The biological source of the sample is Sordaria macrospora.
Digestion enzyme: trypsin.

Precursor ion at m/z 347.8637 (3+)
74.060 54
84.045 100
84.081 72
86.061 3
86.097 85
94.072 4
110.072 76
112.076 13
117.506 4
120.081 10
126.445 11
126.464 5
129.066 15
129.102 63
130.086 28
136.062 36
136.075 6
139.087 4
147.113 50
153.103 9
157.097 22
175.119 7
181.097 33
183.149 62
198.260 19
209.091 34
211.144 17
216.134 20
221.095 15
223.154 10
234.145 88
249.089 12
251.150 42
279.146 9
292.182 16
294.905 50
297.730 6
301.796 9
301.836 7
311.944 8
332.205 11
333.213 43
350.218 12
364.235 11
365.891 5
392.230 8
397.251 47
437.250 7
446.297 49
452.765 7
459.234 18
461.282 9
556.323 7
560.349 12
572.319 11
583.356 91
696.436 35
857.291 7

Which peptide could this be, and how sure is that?
M(+15.99)TPIHLVSK, firm

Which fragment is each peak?
74.060  y1++
84.081  immonium K-NH3
86.097  immonium L/I
110.072  immonium H
129.102  y1-H2O
130.086  y1-NH3
147.113  y1
183.149  internal PI-CO
211.144  internal PI
216.134  y2-H2O
221.095  a2
223.154  internal IH-CO
234.145  y2
249.089  b2
251.150  internal IH
292.182  y5++
333.213  y3
350.218  internal HLV
364.235  internal IHL
397.251  y7++
437.250  internal HLVS
446.297  y4
583.356  y5
696.436  y6

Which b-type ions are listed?
b2.